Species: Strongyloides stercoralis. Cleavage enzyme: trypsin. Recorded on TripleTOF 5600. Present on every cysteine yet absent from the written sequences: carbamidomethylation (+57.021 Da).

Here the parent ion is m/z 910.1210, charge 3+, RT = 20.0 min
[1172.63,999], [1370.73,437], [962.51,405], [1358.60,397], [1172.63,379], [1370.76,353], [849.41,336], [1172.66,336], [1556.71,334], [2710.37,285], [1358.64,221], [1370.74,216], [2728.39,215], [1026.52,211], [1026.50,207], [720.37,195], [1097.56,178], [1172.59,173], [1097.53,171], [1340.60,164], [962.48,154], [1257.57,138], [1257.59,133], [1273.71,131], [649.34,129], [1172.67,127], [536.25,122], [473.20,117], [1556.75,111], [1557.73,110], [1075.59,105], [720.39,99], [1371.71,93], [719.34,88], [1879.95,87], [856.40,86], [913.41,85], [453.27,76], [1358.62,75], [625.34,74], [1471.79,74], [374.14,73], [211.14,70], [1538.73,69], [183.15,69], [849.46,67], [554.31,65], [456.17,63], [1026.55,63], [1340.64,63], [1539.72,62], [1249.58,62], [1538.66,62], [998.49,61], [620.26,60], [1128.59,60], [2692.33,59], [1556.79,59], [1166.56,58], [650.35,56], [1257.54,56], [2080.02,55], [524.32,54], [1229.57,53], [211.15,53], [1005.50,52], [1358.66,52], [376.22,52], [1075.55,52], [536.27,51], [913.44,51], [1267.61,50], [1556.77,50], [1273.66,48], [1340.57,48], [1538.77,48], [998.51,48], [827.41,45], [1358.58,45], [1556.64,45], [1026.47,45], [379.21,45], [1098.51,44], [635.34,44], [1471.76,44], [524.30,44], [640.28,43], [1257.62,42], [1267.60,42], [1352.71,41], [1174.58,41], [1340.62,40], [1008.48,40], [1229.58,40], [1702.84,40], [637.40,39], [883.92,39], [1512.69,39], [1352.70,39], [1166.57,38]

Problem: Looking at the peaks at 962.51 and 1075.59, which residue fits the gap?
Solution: Observed difference: 113.08. Matching residue: leucine or isoleucine (L/I). Residue mass: 113.08.

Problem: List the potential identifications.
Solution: SGDNVFVHGIACTPTPLLEALCSAAK
Match confidence: very strong, 99%

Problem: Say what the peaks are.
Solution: 374.14 b4, 376.22 y4, 379.21 int HGIA, 453.27 int PLLE, 456.17 b5-NH3, 473.20 b5, 536.25 y5, 620.26 b6, 649.34 y6, 719.34 b7, 720.37 y7, 849.41 y8, 856.40 b8, 883.92 b17++, 913.41 b9, 962.51 y9, 998.51 a10, 1005.50 y19++, 1008.48 b10-H2O, 1026.50 b10, 1075.59 y10, 1097.53 b11, 1128.59 y21++, 1172.63 y11, 1229.57 a12, 1257.57 b12, 1273.66 y12, 1340.60 b13-H2O, 1352.71 y13-H2O, 1358.62 b13, 1370.74 y13, 1471.79 y14, 1538.73 b15-H2O, 1539.72 b15-NH3, 1556.71 b15, 1702.84 y16, 1879.95 b18, 2080.02 b20

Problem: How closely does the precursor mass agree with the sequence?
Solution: The computed m/z is 910.1193; the error is therefore +1.9 ppm.